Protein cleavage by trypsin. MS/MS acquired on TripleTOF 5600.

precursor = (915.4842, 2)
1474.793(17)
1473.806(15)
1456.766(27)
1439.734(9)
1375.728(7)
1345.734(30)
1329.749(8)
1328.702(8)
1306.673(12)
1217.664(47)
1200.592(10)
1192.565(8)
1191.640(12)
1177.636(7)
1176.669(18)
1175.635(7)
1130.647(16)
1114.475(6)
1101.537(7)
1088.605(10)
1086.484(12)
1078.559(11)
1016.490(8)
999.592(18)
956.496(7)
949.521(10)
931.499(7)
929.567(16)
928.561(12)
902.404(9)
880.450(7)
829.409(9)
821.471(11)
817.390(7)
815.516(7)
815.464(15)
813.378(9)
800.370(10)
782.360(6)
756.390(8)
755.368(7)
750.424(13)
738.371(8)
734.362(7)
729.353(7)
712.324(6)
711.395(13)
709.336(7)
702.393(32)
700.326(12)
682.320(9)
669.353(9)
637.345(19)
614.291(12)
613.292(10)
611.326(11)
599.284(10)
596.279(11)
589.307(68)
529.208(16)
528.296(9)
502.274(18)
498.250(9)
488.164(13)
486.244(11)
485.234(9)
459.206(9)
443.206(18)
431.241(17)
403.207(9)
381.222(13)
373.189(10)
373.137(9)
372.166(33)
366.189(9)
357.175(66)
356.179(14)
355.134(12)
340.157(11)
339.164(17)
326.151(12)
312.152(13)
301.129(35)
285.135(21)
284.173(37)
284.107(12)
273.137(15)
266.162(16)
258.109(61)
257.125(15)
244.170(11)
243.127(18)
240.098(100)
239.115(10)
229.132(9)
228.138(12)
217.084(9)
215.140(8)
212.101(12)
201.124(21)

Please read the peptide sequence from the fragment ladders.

Precursor (2+) at m/z 915.4842: neutral mass 1828.954 Da.

y series | from C-terminus | start H2O + H+ (19.018):
y2 284.173: +265.155 = tentatively H + K, order unknown
y3 431.241: +147.068 = F
y4 502.274: +71.033 = A
y5 589.307: +87.033 = S
y6 702.393: +113.086 = L/I
y7 815.464: +113.071 = L/I
y8 928.561: +113.097 = L/I
y9 999.592: +71.031 = A
y10 1130.647: +131.055 = M
y11 1217.664: +87.017 = S
y12 1345.734: +128.070 = Q
y13 1473.806: +128.072 = Q
Beyond the last y ion, up to the whole peptide (MH+): 356.16 = residues left unassigned

Starting from a proton (1.007), the b series reads from the N-terminus:
b2 258.109: +257.102 = tentatively A + W, or C(+57.02) + P, or E + Q, order unknown
b3 357.175: +99.066 = V
b4 485.234: +128.059 = Q
b5 613.292: +128.058 = Q
b6 700.326: +87.034 = S
b8 902.404: +202.078 = tentatively A + M, or D + S, or T + T, order unknown
b 1328.702: +426.298 = residues left unassigned

The steps fix (257.102 Da)VQQSMALLLSAF(265.155 Da), where a mass stands for residues that they leave open. Any L could be I.

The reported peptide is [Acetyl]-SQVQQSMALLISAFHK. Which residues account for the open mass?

- [Acetyl]-SQ: calculated 257.101, observed 257.102
- HK: calculated 265.154, observed 265.155
Peptide mass: 1828.951 Da (calculated).

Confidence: 0.99
Ions assigned: b2-H2O = 240.098 | y5 = 589.307 | b3 = 357.175 | b2 = 258.109 | y11 = 1217.664 | y2 = 284.173 | y6 = 702.393 | y12 = 1345.734 | y13-NH3 = 1456.766 | internal IS = 201.124 | internal FH = 285.135 | y9 = 999.592 | y4 = 502.274 | internal SAFH = 443.206 | b3-H2O = 339.164 | y3 = 431.241 | y2-H2O = 266.162 | y10 = 1130.647 | y7 = 815.464 | internal QQ = 257.125 | y13 = 1473.806 | b6 = 700.326 | y8 = 928.561 | b3-NH3 = 340.157 | b5-NH3 = 596.279 | b5 = 613.292 | b8 = 902.404 | b6-H2O = 682.320 | b4 = 485.234 | b12 = 1328.702